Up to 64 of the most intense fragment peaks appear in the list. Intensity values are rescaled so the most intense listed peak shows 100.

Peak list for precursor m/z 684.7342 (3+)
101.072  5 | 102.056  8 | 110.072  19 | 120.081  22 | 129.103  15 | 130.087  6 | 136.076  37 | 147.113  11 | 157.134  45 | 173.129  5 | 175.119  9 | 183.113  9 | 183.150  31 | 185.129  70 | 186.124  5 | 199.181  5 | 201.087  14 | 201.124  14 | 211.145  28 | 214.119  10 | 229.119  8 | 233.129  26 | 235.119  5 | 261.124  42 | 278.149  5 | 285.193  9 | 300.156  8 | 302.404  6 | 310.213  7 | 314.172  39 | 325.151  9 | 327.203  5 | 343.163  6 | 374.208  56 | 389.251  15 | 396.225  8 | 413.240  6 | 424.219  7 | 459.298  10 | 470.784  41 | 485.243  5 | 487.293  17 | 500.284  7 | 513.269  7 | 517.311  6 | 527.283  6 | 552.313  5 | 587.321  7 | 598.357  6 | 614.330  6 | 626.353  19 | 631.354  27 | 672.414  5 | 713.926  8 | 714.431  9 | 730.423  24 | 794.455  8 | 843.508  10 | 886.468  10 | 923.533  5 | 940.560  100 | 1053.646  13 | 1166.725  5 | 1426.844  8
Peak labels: imm. Q 101.072, imm. E 102.056, y(1)-18 129.103, y(1)-17 130.087, imm. Y 136.076, y(1) 147.113, a(2) 157.134, int. LP-28 183.150, b(2) 185.129, int. VN-28 186.124, int. AE 201.087, int. EV-28 201.124, int. LP 211.145, int. VN 214.119, int. EV 229.119, int. PY-28 233.129, int. PY 261.124, int. AEV 300.156, int. PLV 310.213, b(3) 314.172, int. LVN 327.203, int. EVGG 343.163, int. PYL 374.208, y(2) 389.251, b(4) 413.240, y(7)^2 470.784, int. PYLL 487.293, y(3)-17 500.284, y(3) 517.311, b(6) 527.283, int. PLVNQ 552.313, a(7) 598.357, y(4)-17 614.330, b(7) 626.353, y(4) 631.354, y(11)^2 713.926, y(11)^2 iso1 714.431, y(5) 730.423, int. PLVNQK[+114.0429] 794.455, y(6) 843.508, b(9) 886.468, y(7)-17 923.533, y(7) 940.560, y(8) 1053.646, y(9) 1166.725, y(11) 1426.844
Assignment: IAEVGGVPYLLPLVNQK[+114.0429]K - very strong, 99%
PTMs: a diglycine remnant of ubiquitin on K17; Calculated mass: 2051.1779 Da; Cleavages seen: 14 of 17; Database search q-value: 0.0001; Measured neutral mass: 2051.181 Da; Stretches of unproven order: I1-A2, P8-Y9

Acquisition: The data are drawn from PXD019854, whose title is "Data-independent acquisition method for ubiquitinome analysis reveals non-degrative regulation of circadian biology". Sample organism: Homo sapiens. Sample conditions: strain: U2OS; material: cells; treatment: MG132 (proteasome inhibitor); dose: 10 µM; time: 4 h; medium: DMEM with 10% fetal bovine serum; extract: diGly (K-ε-GG) antibody enrichment; fraction: pool P1. The proteins had been digested by trypsin. Fragmentation by HCD; spectra measured on Q Exactive.